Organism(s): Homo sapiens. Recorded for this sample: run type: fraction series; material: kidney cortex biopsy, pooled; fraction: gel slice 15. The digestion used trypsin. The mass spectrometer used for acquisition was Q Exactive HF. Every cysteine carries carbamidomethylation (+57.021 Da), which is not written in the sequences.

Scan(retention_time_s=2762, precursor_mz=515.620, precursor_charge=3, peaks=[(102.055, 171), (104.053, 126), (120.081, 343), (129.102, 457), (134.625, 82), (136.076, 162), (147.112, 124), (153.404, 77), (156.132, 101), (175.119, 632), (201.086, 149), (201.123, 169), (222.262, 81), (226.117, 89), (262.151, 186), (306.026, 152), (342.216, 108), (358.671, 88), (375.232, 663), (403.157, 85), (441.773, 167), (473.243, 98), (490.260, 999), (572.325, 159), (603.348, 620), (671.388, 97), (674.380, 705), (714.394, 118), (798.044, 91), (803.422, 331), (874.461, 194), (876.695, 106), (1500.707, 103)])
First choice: VNKVMVAEALDISR
ID confidence: 0.99
Modifications: none
Formula: C66H117N19O21S
Calculated monoisotopic mass: 1543.8392 Da
Matched intensity: 71%
Bond coverage: 10 of 13
From protein: Succinate--CoA ligase [GDP-forming] subunit beta, mitochondrial (SUCLG2, Q96I99)
Residues: 137-150
Species: Homo sapiens
Precursor neutral mass: 1543.838 Da
Order not fixed by the main ion series: V1-K3, V4-M5
Assignments: y4 490.260, y6 674.380, y3 375.232, y1 175.119, y5 603.348, y7 803.422, y8 874.461, y2 262.151, imm E 102.055, internal IS 201.123, b5 572.325, internal AE 201.086, imm M 104.053, y13-18^2 714.394, b3 342.216, y4-17 473.243, b6 671.388